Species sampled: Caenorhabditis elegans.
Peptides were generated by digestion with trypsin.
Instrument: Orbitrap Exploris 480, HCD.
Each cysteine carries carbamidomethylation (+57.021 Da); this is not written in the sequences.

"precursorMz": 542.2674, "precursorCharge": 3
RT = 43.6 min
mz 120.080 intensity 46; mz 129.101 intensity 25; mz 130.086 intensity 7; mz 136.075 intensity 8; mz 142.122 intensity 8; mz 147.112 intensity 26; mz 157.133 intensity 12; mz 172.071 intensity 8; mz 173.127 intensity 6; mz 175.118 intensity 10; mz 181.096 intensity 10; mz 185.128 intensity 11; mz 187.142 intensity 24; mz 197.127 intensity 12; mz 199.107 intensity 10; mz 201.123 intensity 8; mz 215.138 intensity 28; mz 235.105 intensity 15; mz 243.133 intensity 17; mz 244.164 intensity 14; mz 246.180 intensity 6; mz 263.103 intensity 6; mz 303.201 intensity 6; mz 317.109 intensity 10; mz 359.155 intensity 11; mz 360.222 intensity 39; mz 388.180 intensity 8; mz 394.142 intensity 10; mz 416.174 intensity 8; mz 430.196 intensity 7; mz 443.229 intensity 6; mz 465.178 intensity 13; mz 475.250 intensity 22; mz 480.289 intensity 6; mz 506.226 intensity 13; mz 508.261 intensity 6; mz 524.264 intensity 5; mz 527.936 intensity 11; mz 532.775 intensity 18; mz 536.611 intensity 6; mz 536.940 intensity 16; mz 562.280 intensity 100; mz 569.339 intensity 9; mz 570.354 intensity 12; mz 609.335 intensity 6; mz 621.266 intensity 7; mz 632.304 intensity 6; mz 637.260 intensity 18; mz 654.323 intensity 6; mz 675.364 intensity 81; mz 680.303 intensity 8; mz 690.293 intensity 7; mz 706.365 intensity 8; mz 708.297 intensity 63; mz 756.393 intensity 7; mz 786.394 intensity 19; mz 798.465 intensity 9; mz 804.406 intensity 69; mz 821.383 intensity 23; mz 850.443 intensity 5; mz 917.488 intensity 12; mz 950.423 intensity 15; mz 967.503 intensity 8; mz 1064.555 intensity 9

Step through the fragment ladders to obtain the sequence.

The precursor m/z of 542.2674 at charge 3+ translates to a neutral mass of 1623.780 Da.

Reading the y ions from the C-terminus, with water plus a proton (19.018) as the start:
y1 147.112: +128.094 = K
y2 246.180: +99.068 = V
y3 303.201: +57.021 = G
y4 360.222: +57.021 = G
y5 475.250: +115.028 = D
y6 562.280: +87.030 = S
y7 675.364: +113.084 = L/I
y8 804.406: +129.042 = E
y9 917.488: +113.082 = L/I
Gap from the last y ion to MH+: 707.30 = a stretch that the mass alone does not identify

b-ion ladder, read starting at the N-terminus, from a single proton (1.007):
b? 359.155: +358.148 = a stretch that the mass alone does not identify
b? 506.226: +147.071 = F
b? 637.260: +131.034 = M
b? 708.297: +71.037 = A
b? 821.383: +113.086 = L/I
b? 950.423: +129.040 = E

Partial sequence: {358.148}FMALELSDGGVK. Leu and Ile weigh the same, so both are written L.

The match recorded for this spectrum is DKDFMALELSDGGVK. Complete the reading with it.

358.148: DKD, 358.149 by calculation
Calculated mass 1623.781 Da; observed 1623.780 Da.

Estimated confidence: 99%
Ions assigned: immonium F at 120.080; y1-H2O at 129.101; y1-NH3 at 130.086; y1 at 147.112; internal-AL-CO at 157.133; internal-LS-CO at 173.127; internal-AL at 185.128; internal-LS at 201.123; internal-LE-CO at 215.138; internal-DF-CO at 235.105; internal-LE at 243.133; y2 at 246.180; internal-DF at 263.103; y3 at 303.201; internal-SDGG at 317.109; b3 at 359.155; y4 at 360.222; internal-DFM at 394.142; internal-DFMA at 465.178; y5 at 475.250; b4 at 506.226; y6 at 562.280; b5 at 637.260; y7 at 675.364; a6 at 680.303; b6-H2O at 690.293; b6 at 708.297; y8-H2O at 786.394; y8 at 804.406; b7 at 821.383; y9 at 917.488; b8 at 950.423